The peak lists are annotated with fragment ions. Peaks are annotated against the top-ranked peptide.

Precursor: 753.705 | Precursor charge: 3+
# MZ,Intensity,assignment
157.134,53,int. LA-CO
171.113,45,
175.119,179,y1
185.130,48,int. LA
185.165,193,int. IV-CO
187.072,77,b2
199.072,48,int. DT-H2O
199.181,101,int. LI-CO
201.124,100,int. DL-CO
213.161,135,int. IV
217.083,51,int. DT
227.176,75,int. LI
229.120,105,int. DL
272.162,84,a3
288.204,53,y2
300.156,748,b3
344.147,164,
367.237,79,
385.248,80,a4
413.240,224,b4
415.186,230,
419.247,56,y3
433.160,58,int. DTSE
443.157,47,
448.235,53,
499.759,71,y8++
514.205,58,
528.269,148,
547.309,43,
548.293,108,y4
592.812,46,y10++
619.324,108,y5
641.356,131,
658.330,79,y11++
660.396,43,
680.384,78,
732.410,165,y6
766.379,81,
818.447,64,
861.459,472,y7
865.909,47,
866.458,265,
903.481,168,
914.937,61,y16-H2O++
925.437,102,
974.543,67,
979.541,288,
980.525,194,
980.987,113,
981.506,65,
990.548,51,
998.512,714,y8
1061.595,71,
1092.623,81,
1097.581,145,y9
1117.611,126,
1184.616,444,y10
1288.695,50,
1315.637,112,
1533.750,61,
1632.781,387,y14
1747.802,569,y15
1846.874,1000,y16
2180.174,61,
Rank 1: ADLIVDTSEMSVHELAEMLR
How sure: 0.99
Modified residues: none
Calculated monoisotopic mass: 2258.0923 Da
Share of listed intensity explained: 68%
Measured neutral mass: 2258.093 Da
Order taken from the database: A1-D2, T7-E9

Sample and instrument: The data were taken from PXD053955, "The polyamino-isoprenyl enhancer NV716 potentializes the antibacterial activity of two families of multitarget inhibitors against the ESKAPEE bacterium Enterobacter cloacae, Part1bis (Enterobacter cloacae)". Sample species: Enterobacter cloacae. Sample conditions: strain: ATCC 23355; material: cell lysate; extract: streptavidin enrichment of click-labelled proteins. Protease for the digest: trypsin. Which instrument? Q Exactive Plus. Multiply charged fragments may be listed at their singly charged m/z, since the data were charge-deconvoluted.